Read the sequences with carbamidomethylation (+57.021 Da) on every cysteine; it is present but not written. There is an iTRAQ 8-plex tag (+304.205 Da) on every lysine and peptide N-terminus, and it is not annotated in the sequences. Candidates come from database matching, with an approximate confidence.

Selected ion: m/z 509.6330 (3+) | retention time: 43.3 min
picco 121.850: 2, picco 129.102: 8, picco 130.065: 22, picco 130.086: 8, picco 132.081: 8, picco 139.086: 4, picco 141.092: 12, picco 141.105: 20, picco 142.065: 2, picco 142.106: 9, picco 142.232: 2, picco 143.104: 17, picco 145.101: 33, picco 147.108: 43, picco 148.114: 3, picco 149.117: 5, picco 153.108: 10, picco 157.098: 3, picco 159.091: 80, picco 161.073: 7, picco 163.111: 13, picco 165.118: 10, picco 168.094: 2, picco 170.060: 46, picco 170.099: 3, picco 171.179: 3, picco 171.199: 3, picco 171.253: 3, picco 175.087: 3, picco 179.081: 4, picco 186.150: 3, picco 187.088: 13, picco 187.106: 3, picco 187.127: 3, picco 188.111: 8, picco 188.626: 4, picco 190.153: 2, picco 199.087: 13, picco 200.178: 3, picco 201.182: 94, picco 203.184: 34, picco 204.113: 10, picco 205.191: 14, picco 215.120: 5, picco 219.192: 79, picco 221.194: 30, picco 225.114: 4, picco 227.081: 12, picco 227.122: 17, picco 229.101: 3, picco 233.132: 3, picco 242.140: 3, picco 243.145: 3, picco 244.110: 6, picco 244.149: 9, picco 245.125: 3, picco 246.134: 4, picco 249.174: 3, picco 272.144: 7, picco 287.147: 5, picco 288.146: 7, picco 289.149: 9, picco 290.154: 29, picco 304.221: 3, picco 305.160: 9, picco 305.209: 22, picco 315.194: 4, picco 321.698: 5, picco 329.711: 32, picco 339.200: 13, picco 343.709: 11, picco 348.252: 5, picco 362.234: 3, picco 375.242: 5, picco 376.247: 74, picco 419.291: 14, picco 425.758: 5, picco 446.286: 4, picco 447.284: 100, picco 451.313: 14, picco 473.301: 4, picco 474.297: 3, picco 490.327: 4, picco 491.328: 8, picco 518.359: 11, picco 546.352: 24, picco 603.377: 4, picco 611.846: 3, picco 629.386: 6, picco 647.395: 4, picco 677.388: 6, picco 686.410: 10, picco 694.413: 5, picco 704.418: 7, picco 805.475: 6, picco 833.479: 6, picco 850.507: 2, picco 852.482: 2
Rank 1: no reliable match

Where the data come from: This sample is of Capra hircus origin. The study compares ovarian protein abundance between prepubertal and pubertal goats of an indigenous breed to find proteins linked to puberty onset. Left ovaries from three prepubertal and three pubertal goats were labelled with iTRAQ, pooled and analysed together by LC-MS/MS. Conditions of this sample: strain: Anhui white goat; material: ovary; itraq mix: prepubertal and pubertal ovaries. The protein sample was treated with trypsin for digestion. The spectra were recorded on Q Exactive HF.